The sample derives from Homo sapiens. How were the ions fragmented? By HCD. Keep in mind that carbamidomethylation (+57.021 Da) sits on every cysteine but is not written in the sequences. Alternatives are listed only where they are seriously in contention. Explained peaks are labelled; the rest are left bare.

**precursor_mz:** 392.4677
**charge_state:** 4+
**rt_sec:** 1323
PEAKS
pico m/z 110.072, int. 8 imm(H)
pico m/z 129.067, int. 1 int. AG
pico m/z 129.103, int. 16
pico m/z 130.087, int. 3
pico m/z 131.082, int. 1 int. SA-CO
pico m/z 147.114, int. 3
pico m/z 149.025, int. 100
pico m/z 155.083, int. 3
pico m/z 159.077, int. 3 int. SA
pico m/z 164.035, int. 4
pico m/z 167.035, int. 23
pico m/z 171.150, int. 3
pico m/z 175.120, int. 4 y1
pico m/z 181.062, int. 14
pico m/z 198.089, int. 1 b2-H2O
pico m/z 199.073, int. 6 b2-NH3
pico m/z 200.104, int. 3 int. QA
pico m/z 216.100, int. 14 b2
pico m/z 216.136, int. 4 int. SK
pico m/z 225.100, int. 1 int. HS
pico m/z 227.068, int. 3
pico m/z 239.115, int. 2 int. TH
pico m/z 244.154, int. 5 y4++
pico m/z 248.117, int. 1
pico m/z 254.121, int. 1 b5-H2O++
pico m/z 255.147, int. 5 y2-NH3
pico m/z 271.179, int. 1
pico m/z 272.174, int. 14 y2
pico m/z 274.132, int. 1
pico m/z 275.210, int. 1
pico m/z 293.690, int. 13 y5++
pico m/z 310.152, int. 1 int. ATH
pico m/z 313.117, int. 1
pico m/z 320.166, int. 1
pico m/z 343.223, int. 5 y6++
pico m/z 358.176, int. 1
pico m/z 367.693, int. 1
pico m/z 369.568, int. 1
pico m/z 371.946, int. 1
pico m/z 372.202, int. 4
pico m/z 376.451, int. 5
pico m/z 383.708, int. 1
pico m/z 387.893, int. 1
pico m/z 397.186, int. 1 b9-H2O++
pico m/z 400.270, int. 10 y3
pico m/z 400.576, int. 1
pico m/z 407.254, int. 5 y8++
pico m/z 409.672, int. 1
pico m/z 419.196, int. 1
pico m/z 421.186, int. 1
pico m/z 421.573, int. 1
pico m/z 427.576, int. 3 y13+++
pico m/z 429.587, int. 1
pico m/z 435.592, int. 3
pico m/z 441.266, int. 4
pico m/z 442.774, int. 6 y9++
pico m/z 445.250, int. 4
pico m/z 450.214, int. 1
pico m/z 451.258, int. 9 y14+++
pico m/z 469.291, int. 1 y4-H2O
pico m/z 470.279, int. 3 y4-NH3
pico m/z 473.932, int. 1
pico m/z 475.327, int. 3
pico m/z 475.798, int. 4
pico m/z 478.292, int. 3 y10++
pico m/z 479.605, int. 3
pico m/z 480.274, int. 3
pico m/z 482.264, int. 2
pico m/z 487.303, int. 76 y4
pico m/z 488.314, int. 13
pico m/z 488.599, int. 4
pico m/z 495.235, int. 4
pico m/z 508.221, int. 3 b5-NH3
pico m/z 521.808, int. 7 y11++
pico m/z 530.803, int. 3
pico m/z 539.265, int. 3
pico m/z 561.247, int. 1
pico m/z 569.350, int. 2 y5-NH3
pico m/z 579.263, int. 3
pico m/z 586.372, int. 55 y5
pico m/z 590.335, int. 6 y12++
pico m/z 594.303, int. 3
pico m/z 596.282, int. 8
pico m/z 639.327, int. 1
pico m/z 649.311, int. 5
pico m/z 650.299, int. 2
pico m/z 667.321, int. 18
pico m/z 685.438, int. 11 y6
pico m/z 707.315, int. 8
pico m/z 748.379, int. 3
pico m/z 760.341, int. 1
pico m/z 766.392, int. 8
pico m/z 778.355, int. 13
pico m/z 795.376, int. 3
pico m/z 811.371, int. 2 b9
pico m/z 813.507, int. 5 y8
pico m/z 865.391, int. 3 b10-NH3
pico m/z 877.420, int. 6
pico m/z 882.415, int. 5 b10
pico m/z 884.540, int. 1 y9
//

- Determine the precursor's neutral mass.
  The expression (m/z − 1.00728) × 4 evaluates to 1565.842 Da.

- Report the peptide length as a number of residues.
  Peptide length = 16 residues.

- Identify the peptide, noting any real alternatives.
  1. SQATHSAAGAVVSKPR	high

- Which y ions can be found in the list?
  y1, y2, y3, y4, y5, y6, y8, y9, y10, y11, y12, y13 and y14.

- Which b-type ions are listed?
  b2, b9 and b10.